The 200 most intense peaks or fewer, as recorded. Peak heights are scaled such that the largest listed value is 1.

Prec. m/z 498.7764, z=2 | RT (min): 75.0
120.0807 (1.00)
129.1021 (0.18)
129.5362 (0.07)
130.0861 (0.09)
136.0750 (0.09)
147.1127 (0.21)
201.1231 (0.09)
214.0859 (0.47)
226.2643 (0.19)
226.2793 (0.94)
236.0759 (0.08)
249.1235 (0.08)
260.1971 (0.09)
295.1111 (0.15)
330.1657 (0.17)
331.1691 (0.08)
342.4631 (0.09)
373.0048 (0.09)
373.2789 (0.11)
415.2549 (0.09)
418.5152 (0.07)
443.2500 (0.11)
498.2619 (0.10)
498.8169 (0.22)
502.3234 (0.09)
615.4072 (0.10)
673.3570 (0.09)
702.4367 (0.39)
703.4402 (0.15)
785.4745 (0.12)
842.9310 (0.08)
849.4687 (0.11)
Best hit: FM[Oxidation]SLELLK
How sure: confident, 99%
Molecular formula: C46H77N9O13S; Theoretical neutral mass: 995.5362 Da; Error: +2.1 ppm; Bond coverage: 7 of 7; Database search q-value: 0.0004; Protein: Chlorophyll a-b binding protein, chloroplastic (CHLRE_10g454734v5, A0A2K3DBG0); Taxon: Chlamydomonas reinhardtii; Residues the ladder does not order: none
Ion assignments: Imm-F (120.0807), y1-H2O (129.1021), y1-NH3 (130.0861), y1 (147.1127), int. SL (201.1231), y2 (260.1971), b2 (295.1111), int. SLE (330.1657), int. SLE 13C (331.1691), y3 (373.2789), int. SLEL (443.2500), y4 (502.3234), y5 (615.4072), b6-CH4SO (673.3570), y6 (702.4367), y6 13C (703.4402), y7-CH4SO (785.4745), y7 (849.4687)

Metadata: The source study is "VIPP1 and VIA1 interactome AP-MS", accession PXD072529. Species listed for the study: Synechocystis sp. PCC 6803 and Chlamydomonas reinhardtii. The sample: extract: co-immunoprecipitation eluate, in-gel trypsin digest. The digesting enzyme was trypsin. Ions fragmented via HCD.